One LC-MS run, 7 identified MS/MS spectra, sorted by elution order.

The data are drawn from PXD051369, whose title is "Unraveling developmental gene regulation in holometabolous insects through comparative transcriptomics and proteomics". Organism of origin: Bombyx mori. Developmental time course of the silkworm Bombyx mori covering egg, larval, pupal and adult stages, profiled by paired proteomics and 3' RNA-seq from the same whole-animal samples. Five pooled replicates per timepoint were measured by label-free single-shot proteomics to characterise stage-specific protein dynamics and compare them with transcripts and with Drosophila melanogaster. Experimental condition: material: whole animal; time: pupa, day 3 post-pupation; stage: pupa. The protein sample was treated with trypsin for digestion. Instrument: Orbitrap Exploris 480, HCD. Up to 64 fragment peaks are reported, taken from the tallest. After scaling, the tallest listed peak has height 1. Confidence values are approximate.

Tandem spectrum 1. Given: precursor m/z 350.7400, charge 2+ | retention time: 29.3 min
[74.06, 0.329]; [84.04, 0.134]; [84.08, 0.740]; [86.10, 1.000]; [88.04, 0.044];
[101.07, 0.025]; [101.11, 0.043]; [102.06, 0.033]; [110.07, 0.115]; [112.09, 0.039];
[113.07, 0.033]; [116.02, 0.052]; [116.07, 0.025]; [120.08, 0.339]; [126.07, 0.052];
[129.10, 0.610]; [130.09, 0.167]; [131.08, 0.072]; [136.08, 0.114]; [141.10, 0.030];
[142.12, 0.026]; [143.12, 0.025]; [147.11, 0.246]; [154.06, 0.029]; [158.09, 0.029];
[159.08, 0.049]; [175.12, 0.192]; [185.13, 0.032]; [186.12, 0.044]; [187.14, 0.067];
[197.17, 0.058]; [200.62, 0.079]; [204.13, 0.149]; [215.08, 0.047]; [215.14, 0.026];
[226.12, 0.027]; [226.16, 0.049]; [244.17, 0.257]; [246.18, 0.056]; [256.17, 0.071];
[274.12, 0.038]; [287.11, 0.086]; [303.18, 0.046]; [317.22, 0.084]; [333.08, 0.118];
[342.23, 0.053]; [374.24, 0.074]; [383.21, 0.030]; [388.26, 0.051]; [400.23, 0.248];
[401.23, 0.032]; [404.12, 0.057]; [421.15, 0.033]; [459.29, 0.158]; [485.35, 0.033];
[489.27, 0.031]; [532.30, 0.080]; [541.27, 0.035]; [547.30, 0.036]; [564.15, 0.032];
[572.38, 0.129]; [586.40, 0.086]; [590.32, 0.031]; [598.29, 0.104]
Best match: KLAALGK
Confidence: 0.99
Formula: C32H61N9O8 | Mass error: +1.6 ppm | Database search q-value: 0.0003 | From protein: UBX domain-containing protein 1 (A0A8R2AV76)
Peaks accounted for:
[74.06, 0.329] (unknown); [84.04, 0.134] (unknown); [84.08, 0.740] (Imm-K-NH3); [86.10, 1.000] (Imm-L/I); [88.04, 0.044] (unknown);
[101.07, 0.025] (unknown); [101.11, 0.043] (a1); [102.06, 0.033] (unknown); [110.07, 0.115] (unknown); [112.09, 0.039] (unknown);
[113.07, 0.033] (unknown); [116.02, 0.052] (unknown); [116.07, 0.025] (unknown); [120.08, 0.339] (unknown); [126.07, 0.052] (unknown);
[129.10, 0.610] (y1-H2O); [130.09, 0.167] (y1-NH3); [131.08, 0.072] (unknown); [136.08, 0.114] (unknown); [141.10, 0.030] (unknown);
[142.12, 0.026] (unknown); [143.12, 0.025] (unknown); [147.11, 0.246] (y1); [154.06, 0.029] (unknown); [158.09, 0.029] (unknown);
[159.08, 0.049] (unknown); [175.12, 0.192] (unknown); [185.13, 0.032] (unknown); [186.12, 0.044] (y2-H2O); [187.14, 0.067] (unknown);
[197.17, 0.058] (unknown); [200.62, 0.079] (unknown); [204.13, 0.149] (y2); [215.08, 0.047] (unknown); [215.14, 0.026] (unknown);
[226.12, 0.027] (unknown); [226.16, 0.049] (unknown); [244.17, 0.257] (unknown); [246.18, 0.056] (unknown); [256.17, 0.071] (internal LAA);
[274.12, 0.038] (unknown); [287.11, 0.086] (unknown); [303.18, 0.046] (unknown); [317.22, 0.084] (y3); [333.08, 0.118] (unknown);
[342.23, 0.053] (p-NH3++); [374.24, 0.074] (unknown); [383.21, 0.030] (unknown); [388.26, 0.051] (y4); [400.23, 0.248] (unknown);
[401.23, 0.032] (unknown); [404.12, 0.057] (unknown); [421.15, 0.033] (unknown); [459.29, 0.158] (y5); [485.35, 0.033] (unknown);
[489.27, 0.031] (unknown); [532.30, 0.080] (unknown); [541.27, 0.035] (unknown); [547.30, 0.036] (unknown); [564.15, 0.032] (unknown);
[572.38, 0.129] (y6); [586.40, 0.086] (unknown); [590.32, 0.031] (unknown); [598.29, 0.104] (unknown)

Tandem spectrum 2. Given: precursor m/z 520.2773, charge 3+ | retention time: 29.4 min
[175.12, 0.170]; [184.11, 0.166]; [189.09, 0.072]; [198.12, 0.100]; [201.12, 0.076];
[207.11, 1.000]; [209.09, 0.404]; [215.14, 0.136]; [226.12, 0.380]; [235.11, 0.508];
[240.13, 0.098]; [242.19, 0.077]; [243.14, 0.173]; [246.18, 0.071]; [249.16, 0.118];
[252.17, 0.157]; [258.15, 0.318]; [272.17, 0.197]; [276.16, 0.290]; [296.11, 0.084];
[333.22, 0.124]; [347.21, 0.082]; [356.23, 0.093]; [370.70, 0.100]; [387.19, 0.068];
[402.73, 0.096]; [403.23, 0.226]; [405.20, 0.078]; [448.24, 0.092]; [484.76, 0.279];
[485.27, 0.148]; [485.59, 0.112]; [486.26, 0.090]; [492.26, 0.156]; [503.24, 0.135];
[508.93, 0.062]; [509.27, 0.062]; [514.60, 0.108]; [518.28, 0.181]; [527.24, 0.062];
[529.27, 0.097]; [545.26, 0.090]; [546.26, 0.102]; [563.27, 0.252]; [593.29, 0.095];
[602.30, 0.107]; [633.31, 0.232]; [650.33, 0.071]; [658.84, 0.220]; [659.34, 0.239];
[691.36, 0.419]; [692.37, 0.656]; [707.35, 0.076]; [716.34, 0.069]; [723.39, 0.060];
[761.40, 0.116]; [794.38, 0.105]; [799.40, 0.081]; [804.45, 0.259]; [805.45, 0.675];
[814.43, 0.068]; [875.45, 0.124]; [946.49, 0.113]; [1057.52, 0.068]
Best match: NKLEQANKDLEEK
Confidence: 0.99
Formula: C65H111N19O25 | Mass error: +6.5 ppm | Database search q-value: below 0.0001 | From protein: Tropomyosin-1 (Q1HPU0)
Peaks accounted for:
[175.12, 0.170] (unknown); [184.11, 0.166] (unknown); [189.09, 0.072] (unknown); [198.12, 0.100] (unknown); [201.12, 0.076] (unknown);
[207.11, 1.000] (unknown); [209.09, 0.404] (unknown); [215.14, 0.136] (unknown); [226.12, 0.380] (b2-NH3); [235.11, 0.508] (unknown);
[240.13, 0.098] (unknown); [242.19, 0.077] (unknown); [243.14, 0.173] (b2); [246.18, 0.071] (unknown); [249.16, 0.118] (unknown);
[252.17, 0.157] (unknown); [258.15, 0.318] (y2-H2O); [272.17, 0.197] (unknown); [276.16, 0.290] (y2); [296.11, 0.084] (unknown);
[333.22, 0.124] (unknown); [347.21, 0.082] (unknown); [356.23, 0.093] (b3); [370.70, 0.100] (unknown); [387.19, 0.068] (unknown);
[402.73, 0.096] (unknown); [403.23, 0.226] (unknown); [405.20, 0.078] (y3); [448.24, 0.092] (unknown); [484.76, 0.279] (unknown);
[485.27, 0.148] (b4); [485.59, 0.112] (unknown); [486.26, 0.090] (unknown); [492.26, 0.156] (unknown); [503.24, 0.135] (unknown);
[508.93, 0.062] (unknown); [509.27, 0.062] (unknown); [514.60, 0.108] (p-NH3+++); [518.28, 0.181] (y4); [527.24, 0.062] (unknown);
[529.27, 0.097] (y9-NH3++); [545.26, 0.090] (unknown); [546.26, 0.102] (unknown); [563.27, 0.252] (unknown); [593.29, 0.095] (y10-H2O++);
[602.30, 0.107] (y10++); [633.31, 0.232] (y5); [650.33, 0.071] (y11-NH3++); [658.84, 0.220] (y11++); [659.34, 0.239] (y11++ isotope);
[691.36, 0.419] (unknown); [692.37, 0.656] (unknown); [707.35, 0.076] (unknown); [716.34, 0.069] (unknown); [723.39, 0.060] (unknown);
[761.40, 0.116] (y6); [794.38, 0.105] (unknown); [799.40, 0.081] (unknown); [804.45, 0.259] (unknown); [805.45, 0.675] (unknown);
[814.43, 0.068] (unknown); [875.45, 0.124] (y7); [946.49, 0.113] (y8); [1057.52, 0.068] (y9-NH3)

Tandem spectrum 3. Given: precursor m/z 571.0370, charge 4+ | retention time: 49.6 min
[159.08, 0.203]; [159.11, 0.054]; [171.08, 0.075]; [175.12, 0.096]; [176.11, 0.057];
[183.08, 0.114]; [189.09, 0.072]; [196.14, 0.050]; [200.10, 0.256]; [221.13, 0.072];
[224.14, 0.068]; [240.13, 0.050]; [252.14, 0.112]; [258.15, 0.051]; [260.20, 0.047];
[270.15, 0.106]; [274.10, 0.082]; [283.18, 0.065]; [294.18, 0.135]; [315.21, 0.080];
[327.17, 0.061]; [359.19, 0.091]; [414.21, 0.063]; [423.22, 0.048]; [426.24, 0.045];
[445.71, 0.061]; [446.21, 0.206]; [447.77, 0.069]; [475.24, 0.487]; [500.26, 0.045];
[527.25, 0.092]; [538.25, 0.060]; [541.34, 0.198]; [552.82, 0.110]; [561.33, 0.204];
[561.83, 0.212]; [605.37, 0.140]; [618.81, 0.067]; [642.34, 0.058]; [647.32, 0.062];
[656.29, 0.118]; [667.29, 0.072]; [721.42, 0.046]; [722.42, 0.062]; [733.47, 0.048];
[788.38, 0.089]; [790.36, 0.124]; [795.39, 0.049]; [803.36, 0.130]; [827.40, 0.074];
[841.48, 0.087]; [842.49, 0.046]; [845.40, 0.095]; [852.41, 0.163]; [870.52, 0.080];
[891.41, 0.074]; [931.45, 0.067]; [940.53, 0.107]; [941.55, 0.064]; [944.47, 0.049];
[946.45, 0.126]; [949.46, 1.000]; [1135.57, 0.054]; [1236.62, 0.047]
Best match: TGDTTKGEVGVTSVPGKEDEFK
Confidence: 0.99
Formula: C97H157N25O38 | Mass error: +3.0 ppm | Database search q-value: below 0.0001
Peaks accounted for:
[159.08, 0.203] (b2); [159.11, 0.054] (unknown); [171.08, 0.075] (unknown); [175.12, 0.096] (unknown); [176.11, 0.057] (unknown);
[183.08, 0.114] (unknown); [189.09, 0.072] (unknown); [196.14, 0.050] (unknown); [200.10, 0.256] (unknown); [221.13, 0.072] (unknown);
[224.14, 0.068] (unknown); [240.13, 0.050] (internal GVT-H2O); [252.14, 0.112] (unknown); [258.15, 0.051] (internal GVT); [260.20, 0.047] (unknown);
[270.15, 0.106] (unknown); [274.10, 0.082] (b3); [283.18, 0.065] (internal PGK); [294.18, 0.135] (y2); [315.21, 0.080] (unknown);
[327.17, 0.061] (unknown); [359.19, 0.091] (unknown); [414.21, 0.063] (unknown); [423.22, 0.048] (y3); [426.24, 0.045] (unknown);
[445.71, 0.061] (unknown); [446.21, 0.206] (unknown); [447.77, 0.069] (unknown); [475.24, 0.487] (y8++); [500.26, 0.045] (unknown);
[527.25, 0.092] (internal PGKED); [538.25, 0.060] (y4); [541.34, 0.198] (unknown); [552.82, 0.110] (unknown); [561.33, 0.204] (unknown);
[561.83, 0.212] (unknown); [605.37, 0.140] (unknown); [618.81, 0.067] (y11++); [642.34, 0.058] (unknown); [647.32, 0.062] (unknown);
[656.29, 0.118] (internal PGKEDE); [667.29, 0.072] (y5); [721.42, 0.046] (unknown); [722.42, 0.062] (unknown); [733.47, 0.048] (unknown);
[788.38, 0.089] (unknown); [790.36, 0.124] (b8); [795.39, 0.049] (y6); [803.36, 0.130] (unknown); [827.40, 0.074] (unknown);
[841.48, 0.087] (unknown); [842.49, 0.046] (unknown); [845.40, 0.095] (unknown); [852.41, 0.163] (y7); [870.52, 0.080] (unknown);
[891.41, 0.074] (unknown); [931.45, 0.067] (y8-H2O); [940.53, 0.107] (unknown); [941.55, 0.064] (unknown); [944.47, 0.049] (unknown);
[946.45, 0.126] (b10); [949.46, 1.000] (y8); [1135.57, 0.054] (y10); [1236.62, 0.047] (y11)

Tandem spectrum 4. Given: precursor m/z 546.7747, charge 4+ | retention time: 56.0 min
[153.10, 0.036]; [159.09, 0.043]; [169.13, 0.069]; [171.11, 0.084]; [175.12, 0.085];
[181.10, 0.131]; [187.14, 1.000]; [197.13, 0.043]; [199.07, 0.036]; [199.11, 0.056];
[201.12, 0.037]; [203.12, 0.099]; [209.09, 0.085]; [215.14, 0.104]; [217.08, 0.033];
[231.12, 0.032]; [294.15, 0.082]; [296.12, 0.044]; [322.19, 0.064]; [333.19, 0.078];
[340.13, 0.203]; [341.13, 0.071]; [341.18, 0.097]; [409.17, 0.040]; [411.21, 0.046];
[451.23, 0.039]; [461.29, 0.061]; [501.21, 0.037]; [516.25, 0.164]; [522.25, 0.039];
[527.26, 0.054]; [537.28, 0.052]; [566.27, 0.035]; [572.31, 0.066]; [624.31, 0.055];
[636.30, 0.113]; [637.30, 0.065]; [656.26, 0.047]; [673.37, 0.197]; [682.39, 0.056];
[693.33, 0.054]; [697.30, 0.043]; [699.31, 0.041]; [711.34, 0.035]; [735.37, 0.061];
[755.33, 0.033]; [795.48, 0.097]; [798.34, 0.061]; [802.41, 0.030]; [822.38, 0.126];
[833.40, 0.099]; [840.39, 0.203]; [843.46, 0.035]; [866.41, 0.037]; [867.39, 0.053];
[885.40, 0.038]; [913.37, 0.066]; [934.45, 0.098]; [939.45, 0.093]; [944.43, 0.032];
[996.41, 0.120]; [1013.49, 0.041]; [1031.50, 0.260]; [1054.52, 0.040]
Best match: TIAIHSQSSEVPTC(+57.02)PDKWK
Confidence: 0.90
Formula: C95H150N26O31S | Mass error: +0.7 ppm | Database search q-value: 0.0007 | From protein: Collagen IV NC1 domain-containing protein (A0A8R2LTC3)
Peaks accounted for:
[153.10, 0.036] (unknown); [159.09, 0.043] (Imm-W); [169.13, 0.069] (unknown); [171.11, 0.084] (internal PT-CO); [175.12, 0.085] (unknown);
[181.10, 0.131] (internal PT-H2O); [187.14, 1.000] (a2); [197.13, 0.043] (b2-H2O); [199.07, 0.036] (internal SE-H2O); [199.11, 0.056] (internal PT);
[201.12, 0.037] (unknown); [203.12, 0.099] (unknown); [209.09, 0.085] (unknown); [215.14, 0.104] (b2); [217.08, 0.033] (internal SE);
[231.12, 0.032] (unknown); [294.15, 0.082] (unknown); [296.12, 0.044] (unknown); [322.19, 0.064] (internal AIH); [333.19, 0.078] (y2);
[340.13, 0.203] (unknown); [341.13, 0.071] (unknown); [341.18, 0.097] (internal PDK); [409.17, 0.040] (unknown); [411.21, 0.046] (b8-NH3++);
[451.23, 0.039] (unknown); [461.29, 0.061] (y3); [501.21, 0.037] (internal C(+57.02)PDK); [516.25, 0.164] (y8++); [522.25, 0.039] (unknown);
[527.26, 0.054] (internal PDKW); [537.28, 0.052] (unknown); [566.27, 0.035] (unknown); [572.31, 0.066] (unknown); [624.31, 0.055] (unknown);
[636.30, 0.113] (unknown); [637.30, 0.065] (unknown); [656.26, 0.047] (unknown); [673.37, 0.197] (y5); [682.39, 0.056] (unknown);
[693.33, 0.054] (unknown); [697.30, 0.043] (unknown); [699.31, 0.041] (internal PTC(+57.02)PDK); [711.34, 0.035] (unknown); [735.37, 0.061] (unknown);
[755.33, 0.033] (unknown); [795.48, 0.097] (unknown); [798.34, 0.061] (unknown); [802.41, 0.030] (unknown); [822.38, 0.126] (unknown);
[833.40, 0.099] (y6); [840.39, 0.203] (unknown); [843.46, 0.035] (unknown); [866.41, 0.037] (unknown); [867.39, 0.053] (unknown);
[885.40, 0.038] (unknown); [913.37, 0.066] (unknown); [934.45, 0.098] (y7); [939.45, 0.093] (unknown); [944.43, 0.032] (unknown);
[996.41, 0.120] (unknown); [1013.49, 0.041] (y8-H2O); [1031.50, 0.260] (y8); [1054.52, 0.040] (b10)

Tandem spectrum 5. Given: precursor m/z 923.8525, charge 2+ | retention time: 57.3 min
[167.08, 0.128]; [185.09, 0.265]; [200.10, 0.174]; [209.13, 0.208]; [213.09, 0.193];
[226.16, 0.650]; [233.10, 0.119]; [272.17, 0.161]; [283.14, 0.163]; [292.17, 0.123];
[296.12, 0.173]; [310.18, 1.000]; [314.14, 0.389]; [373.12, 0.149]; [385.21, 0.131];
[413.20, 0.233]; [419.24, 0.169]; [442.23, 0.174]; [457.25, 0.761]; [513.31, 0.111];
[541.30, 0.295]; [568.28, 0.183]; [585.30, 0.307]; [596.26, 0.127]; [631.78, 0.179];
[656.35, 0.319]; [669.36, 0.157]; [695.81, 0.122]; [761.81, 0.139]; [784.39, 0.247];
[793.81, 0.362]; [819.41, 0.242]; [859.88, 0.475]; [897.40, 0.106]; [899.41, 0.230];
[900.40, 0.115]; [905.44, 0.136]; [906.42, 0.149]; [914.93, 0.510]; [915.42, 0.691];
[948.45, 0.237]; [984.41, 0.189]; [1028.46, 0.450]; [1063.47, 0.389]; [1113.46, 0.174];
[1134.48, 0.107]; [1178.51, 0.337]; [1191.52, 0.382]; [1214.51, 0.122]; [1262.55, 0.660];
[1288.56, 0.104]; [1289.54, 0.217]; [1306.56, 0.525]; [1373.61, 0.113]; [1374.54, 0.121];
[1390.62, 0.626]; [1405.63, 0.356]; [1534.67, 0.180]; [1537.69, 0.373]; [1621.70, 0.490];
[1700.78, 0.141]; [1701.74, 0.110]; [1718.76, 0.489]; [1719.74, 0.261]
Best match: EMPDC(+57.02)TESEM(+15.99)SDFPR
Confidence: 0.90
Formula: C73H111N19O31S3 | Mass error: +2.6 ppm | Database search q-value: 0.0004 | From protein: Secreted protein acidic and rich in cysteine (732958, Q1HPY3)
Peaks accounted for:
[167.08, 0.128] (unknown); [185.09, 0.265] (unknown); [200.10, 0.174] (unknown); [209.13, 0.208] (unknown); [213.09, 0.193] (unknown);
[226.16, 0.650] (unknown); [233.10, 0.119] (a2); [272.17, 0.161] (y2); [283.14, 0.163] (unknown); [292.17, 0.123] (unknown);
[296.12, 0.173] (unknown); [310.18, 1.000] (unknown); [314.14, 0.389] (unknown); [373.12, 0.149] (unknown); [385.21, 0.131] (unknown);
[413.20, 0.233] (unknown); [419.24, 0.169] (y3); [442.23, 0.174] (unknown); [457.25, 0.761] (unknown); [513.31, 0.111] (unknown);
[541.30, 0.295] (unknown); [568.28, 0.183] (unknown); [585.30, 0.307] (unknown); [596.26, 0.127] (unknown); [631.78, 0.179] (unknown);
[656.35, 0.319] (unknown); [669.36, 0.157] (unknown); [695.81, 0.122] (unknown); [761.81, 0.139] (y13-CH4SO++); [784.39, 0.247] (unknown);
[793.81, 0.362] (y13++); [819.41, 0.242] (unknown); [859.88, 0.475] (unknown); [897.40, 0.106] (unknown); [899.41, 0.230] (unknown);
[900.40, 0.115] (unknown); [905.44, 0.136] (unknown); [906.42, 0.149] (unknown); [914.93, 0.510] (unknown); [915.42, 0.691] (unknown);
[948.45, 0.237] (unknown); [984.41, 0.189] (y8); [1028.46, 0.450] (unknown); [1063.47, 0.389] (unknown); [1113.46, 0.174] (y9);
[1134.48, 0.107] (unknown); [1178.51, 0.337] (unknown); [1191.52, 0.382] (unknown); [1214.51, 0.122] (y10); [1262.55, 0.660] (unknown);
[1288.56, 0.104] (unknown); [1289.54, 0.217] (unknown); [1306.56, 0.525] (unknown); [1373.61, 0.113] (unknown); [1374.54, 0.121] (y11);
[1390.62, 0.626] (unknown); [1405.63, 0.356] (unknown); [1534.67, 0.180] (unknown); [1537.69, 0.373] (unknown); [1621.70, 0.490] (unknown);
[1700.78, 0.141] (unknown); [1701.74, 0.110] (unknown); [1718.76, 0.489] (unknown); [1719.74, 0.261] (unknown)
Further peaks fit a co-eluting peptide: KPSEVQDDEYAQFYK, charge 2, m/z 923.93; its peaks: b2 226.16, y2 310.18, b4 442.23, y3 457.25, b5 541.30, y4 585.30, y5 656.35, b6 669.36, b7 784.39, b8 899.41, y7 948.45, b9 1028.46, y9 1178.51, b10 1191.52, b11 1262.55, y10 1306.56, b12 1390.62, y11 1405.63, y12 1534.67, b13 1537.69, y13 1621.70, y14 1718.76

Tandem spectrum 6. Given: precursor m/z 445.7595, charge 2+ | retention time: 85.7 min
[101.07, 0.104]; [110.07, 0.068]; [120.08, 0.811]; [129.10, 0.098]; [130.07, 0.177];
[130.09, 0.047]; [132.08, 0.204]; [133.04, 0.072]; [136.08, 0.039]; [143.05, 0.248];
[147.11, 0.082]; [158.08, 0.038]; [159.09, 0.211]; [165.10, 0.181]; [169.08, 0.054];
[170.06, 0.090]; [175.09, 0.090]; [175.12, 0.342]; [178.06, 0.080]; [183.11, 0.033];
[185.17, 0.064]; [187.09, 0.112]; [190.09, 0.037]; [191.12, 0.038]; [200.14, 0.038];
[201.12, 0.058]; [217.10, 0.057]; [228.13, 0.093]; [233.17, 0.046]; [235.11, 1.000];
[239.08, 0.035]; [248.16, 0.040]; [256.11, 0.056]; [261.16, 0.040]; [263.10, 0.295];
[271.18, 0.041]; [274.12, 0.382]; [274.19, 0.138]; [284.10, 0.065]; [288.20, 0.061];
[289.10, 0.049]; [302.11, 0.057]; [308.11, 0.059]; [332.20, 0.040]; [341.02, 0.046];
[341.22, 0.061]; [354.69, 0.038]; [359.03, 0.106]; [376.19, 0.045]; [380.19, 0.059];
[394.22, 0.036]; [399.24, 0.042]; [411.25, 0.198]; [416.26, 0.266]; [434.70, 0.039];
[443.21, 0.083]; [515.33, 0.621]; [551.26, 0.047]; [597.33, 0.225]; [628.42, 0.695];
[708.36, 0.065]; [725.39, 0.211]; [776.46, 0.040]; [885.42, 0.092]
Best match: DFLVQIR
Confidence: 0.98
Formula: C41H67N11O11 | Mass error: +2.6 ppm | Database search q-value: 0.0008 | From protein: Exportin-1 (A0A8R1WJ60)
Peaks accounted for:
[101.07, 0.104] (Imm-Q); [110.07, 0.068] (unknown); [120.08, 0.811] (Imm-F); [129.10, 0.098] (unknown); [130.07, 0.177] (unknown);
[130.09, 0.047] (unknown); [132.08, 0.204] (unknown); [133.04, 0.072] (unknown); [136.08, 0.039] (unknown); [143.05, 0.248] (unknown);
[147.11, 0.082] (unknown); [158.08, 0.038] (unknown); [159.09, 0.211] (unknown); [165.10, 0.181] (unknown); [169.08, 0.054] (unknown);
[170.06, 0.090] (unknown); [175.09, 0.090] (unknown); [175.12, 0.342] (y1); [178.06, 0.080] (unknown); [183.11, 0.033] (unknown);
[185.17, 0.064] (unknown); [187.09, 0.112] (unknown); [190.09, 0.037] (unknown); [191.12, 0.038] (unknown); [200.14, 0.038] (internal VQ-CO);
[201.12, 0.058] (unknown); [217.10, 0.057] (unknown); [228.13, 0.093] (internal VQ); [233.17, 0.046] (internal FL-CO); [235.11, 1.000] (a2);
[239.08, 0.035] (unknown); [248.16, 0.040] (unknown); [256.11, 0.056] (unknown); [261.16, 0.040] (internal FL); [263.10, 0.295] (b2);
[271.18, 0.041] (y2-NH3); [274.12, 0.382] (unknown); [274.19, 0.138] (unknown); [284.10, 0.065] (unknown); [288.20, 0.061] (y2);
[289.10, 0.049] (unknown); [302.11, 0.057] (unknown); [308.11, 0.059] (unknown); [332.20, 0.040] (unknown); [341.02, 0.046] (unknown);
[341.22, 0.061] (internal LVQ); [354.69, 0.038] (unknown); [359.03, 0.106] (unknown); [376.19, 0.045] (b3); [380.19, 0.059] (unknown);
[394.22, 0.036] (unknown); [399.24, 0.042] (y3-NH3); [411.25, 0.198] (unknown); [416.26, 0.266] (y3); [434.70, 0.039] (unknown);
[443.21, 0.083] (unknown); [515.33, 0.621] (y4); [551.26, 0.047] (unknown); [597.33, 0.225] (unknown); [628.42, 0.695] (y5);
[708.36, 0.065] (unknown); [725.39, 0.211] (unknown); [776.46, 0.040] (unknown); [885.42, 0.092] (unknown)
Further peaks fit a co-eluting peptide: DWFC(+57.02)QWHVR, charge 3, m/z 445.20; its peaks: y2 274.19, b2 302.11, y3 411.25, y4 597.33, y5 725.39, y6 885.42

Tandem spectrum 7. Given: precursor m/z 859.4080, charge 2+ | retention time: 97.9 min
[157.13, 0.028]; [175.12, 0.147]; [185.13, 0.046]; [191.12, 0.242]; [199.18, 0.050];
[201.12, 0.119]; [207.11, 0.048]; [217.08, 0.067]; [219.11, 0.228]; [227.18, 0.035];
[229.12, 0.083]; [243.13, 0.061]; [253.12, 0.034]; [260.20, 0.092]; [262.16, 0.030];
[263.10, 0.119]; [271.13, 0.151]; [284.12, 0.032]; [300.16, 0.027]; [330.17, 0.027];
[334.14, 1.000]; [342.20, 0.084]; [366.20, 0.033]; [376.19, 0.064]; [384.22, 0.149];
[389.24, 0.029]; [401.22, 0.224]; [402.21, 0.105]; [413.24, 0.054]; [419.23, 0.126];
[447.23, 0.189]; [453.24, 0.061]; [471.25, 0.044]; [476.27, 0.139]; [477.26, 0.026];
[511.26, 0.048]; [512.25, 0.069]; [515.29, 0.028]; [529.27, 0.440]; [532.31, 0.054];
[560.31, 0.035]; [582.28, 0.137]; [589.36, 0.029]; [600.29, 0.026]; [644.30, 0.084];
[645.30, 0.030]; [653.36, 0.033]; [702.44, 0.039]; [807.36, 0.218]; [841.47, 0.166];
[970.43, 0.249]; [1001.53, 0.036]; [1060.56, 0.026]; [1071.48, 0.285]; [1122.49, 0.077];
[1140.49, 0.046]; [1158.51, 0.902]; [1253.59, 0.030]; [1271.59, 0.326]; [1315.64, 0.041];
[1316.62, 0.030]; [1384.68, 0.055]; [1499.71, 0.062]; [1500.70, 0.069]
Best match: AFDLLSTYYDQPER
Confidence: 0.99
Formula: C78H112N18O26 | Mass error: +1.1 ppm | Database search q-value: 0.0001
Peaks accounted for:
[157.13, 0.028] (unknown); [175.12, 0.147] (y1); [185.13, 0.046] (unknown); [191.12, 0.242] (a2); [199.18, 0.050] (internal LL-CO);
[201.12, 0.119] (internal LS); [207.11, 0.048] (unknown); [217.08, 0.067] (unknown); [219.11, 0.228] (b2); [227.18, 0.035] (internal LL);
[229.12, 0.083] (internal DL); [243.13, 0.061] (unknown); [253.12, 0.034] (unknown); [260.20, 0.092] (unknown); [262.16, 0.030] (unknown);
[263.10, 0.119] (internal FD); [271.13, 0.151] (unknown); [284.12, 0.032] (unknown); [300.16, 0.027] (unknown); [330.17, 0.027] (unknown);
[334.14, 1.000] (b3); [342.20, 0.084] (internal DLL); [366.20, 0.033] (unknown); [376.19, 0.064] (internal FDL); [384.22, 0.149] (unknown);
[389.24, 0.029] (unknown); [401.22, 0.224] (y3); [402.21, 0.105] (unknown); [413.24, 0.054] (unknown); [419.23, 0.126] (a4);
[447.23, 0.189] (b4); [453.24, 0.061] (unknown); [471.25, 0.044] (unknown); [476.27, 0.139] (unknown); [477.26, 0.026] (unknown);
[511.26, 0.048] (y4-H2O); [512.25, 0.069] (y4-NH3); [515.29, 0.028] (unknown); [529.27, 0.440] (y4); [532.31, 0.054] (a5);
[560.31, 0.035] (b5); [582.28, 0.137] (unknown); [589.36, 0.029] (unknown); [600.29, 0.026] (unknown); [644.30, 0.084] (y5);
[645.30, 0.030] (unknown); [653.36, 0.033] (unknown); [702.44, 0.039] (unknown); [807.36, 0.218] (y6); [841.47, 0.166] (unknown);
[970.43, 0.249] (y7); [1001.53, 0.036] (unknown); [1060.56, 0.026] (unknown); [1071.48, 0.285] (y8); [1122.49, 0.077] (unknown);
[1140.49, 0.046] (y9-H2O); [1158.51, 0.902] (y9); [1253.59, 0.030] (y10-H2O); [1271.59, 0.326] (y10); [1315.64, 0.041] (unknown);
[1316.62, 0.030] (unknown); [1384.68, 0.055] (y11); [1499.71, 0.062] (y12); [1500.70, 0.069] (y12 isotope)